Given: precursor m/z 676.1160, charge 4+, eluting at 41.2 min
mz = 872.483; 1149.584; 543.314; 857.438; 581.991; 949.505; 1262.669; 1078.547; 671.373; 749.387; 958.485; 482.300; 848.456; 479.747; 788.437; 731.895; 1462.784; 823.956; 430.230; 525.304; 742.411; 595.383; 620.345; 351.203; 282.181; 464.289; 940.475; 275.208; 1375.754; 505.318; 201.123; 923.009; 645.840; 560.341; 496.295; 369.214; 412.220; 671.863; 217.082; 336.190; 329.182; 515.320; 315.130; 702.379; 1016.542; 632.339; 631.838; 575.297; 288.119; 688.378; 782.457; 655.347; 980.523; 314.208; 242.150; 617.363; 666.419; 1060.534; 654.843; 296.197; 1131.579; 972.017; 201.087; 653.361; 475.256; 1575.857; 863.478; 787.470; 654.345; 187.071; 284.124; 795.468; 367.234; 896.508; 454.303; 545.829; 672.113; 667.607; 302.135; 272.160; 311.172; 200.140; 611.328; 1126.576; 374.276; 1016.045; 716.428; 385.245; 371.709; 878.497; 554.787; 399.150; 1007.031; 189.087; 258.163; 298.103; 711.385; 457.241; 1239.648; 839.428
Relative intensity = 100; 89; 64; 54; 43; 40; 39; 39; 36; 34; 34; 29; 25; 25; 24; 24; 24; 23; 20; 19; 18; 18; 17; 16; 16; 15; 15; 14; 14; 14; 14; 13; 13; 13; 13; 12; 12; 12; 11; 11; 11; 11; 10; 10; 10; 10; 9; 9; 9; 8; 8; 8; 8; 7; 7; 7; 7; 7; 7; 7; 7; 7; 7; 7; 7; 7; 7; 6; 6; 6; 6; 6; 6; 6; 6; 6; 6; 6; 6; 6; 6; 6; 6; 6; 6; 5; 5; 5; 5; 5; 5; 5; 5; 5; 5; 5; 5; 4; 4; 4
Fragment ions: [(275.21, "y2 +KK"), (374.28, "y3 +V"), (505.32, "y4 +M"), (620.35, "y5 +D"), (749.39, "y6 +E"), (848.46, "y7 +V"), (949.51, "y8 +T"), (475.26, "y8++"), (1078.55, "y9 +E"), (1149.58, "y10 +A"), (575.30, "y10++"), (1262.67, "y11 +I"), (631.84, "y11++"), (1375.75, "y12 +L"), (688.38, "y12++"), (1462.78, "y13 +S"), (731.90, "y13++"), (1575.86, "y14 +L"), (788.44, "y14++"), (823.96, "y15++ +A"), (872.48, "y16++ +P"), (581.99, "y16+++"), (923.01, "y17++ +T"), (980.52, "y18++ +D"), (1016.05, "y19++ +A"), (200.14, "b2 +KA"), (329.18, "b3 +E"), (430.23, "b4 +T"), (543.31, "b5 +I"), (272.16, "b5++"), (671.37, "b6 +Q"), (336.19, "b6++"), (742.41, "b7 +A"), (371.71, "b7++"), (857.44, "b8 +D"), (958.49, "b9 +T"), (479.75, "b9++"), (1126.58, "b11 +PA"), (1060.53, "y9-H2O"), (1131.58, "y10-H2O"), (863.48, "y16-H2O++"), (1007.03, "y19-H2O++"), (311.17, "b3-H2O"), (412.22, "b4-H2O"), (525.30, "b5-H2O"), (653.36, "b6-H2O"), (654.35, "b6-NH3"), (839.43, "b8-H2O"), (940.48, "b9-H2O"), (554.79, "b11-H2O++"), (611.33, "b12-H2O++"), (654.84, "b13-H2O++"), (711.39, "b14-H2O++"), (515.32, "a5"), (671.86, "precursor-NH3++++"), (187.07, "int(AD)"), (189.09, "int(DT-CO)"), (201.09, "int(AE)"), (201.12, "int(LS)"), (217.08, "int(DT)"), (242.15, "int(IQ)"), (282.18, "int(PAL)"), (284.12, "int(AET-H2O)"), (288.12, "int(ADT)"), (296.20, "int(LSL-H2O)"), (302.14, "int(AET)"), (314.21, "int(LSL)"), (315.13, "int(QAD)"), (369.21, "int(PALS)"), (385.25, "int(ALSL)"), (482.30, "int(PALSL)"), (595.38, "int(PALSLI)"), (632.34, "y11++ 13C"), (655.35, "b13-H2O++ 13C"), (672.11, "precursor-NH3++++ 13C"), (1016.54, "y19++ 13C")]
Candidate: KAETIQADTPALSLIAETVEDMVKK (confident)
Elemental formula: C117H201N29O41S; Calculated monoisotopic mass: 2700.4255 Da; Share of listed intensity explained: 87%; Backbone bonds with an ion: 22 of 24; Source protein: Mediator of RNA polymerase II transcription subunit 1 (MED1, Q15648); Location: 514-538; Protein's organism: Homo sapiens; Stretches of unproven order: K1-A2

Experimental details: The sample under study is from Homo sapiens. The sample: strain: HEK293T; material: cells; treatment: MAGED2 R446C bait; genotype: MAGED2 R446C. Enzyme used for proteolysis: trypsin. Fragmentation mode: HCD.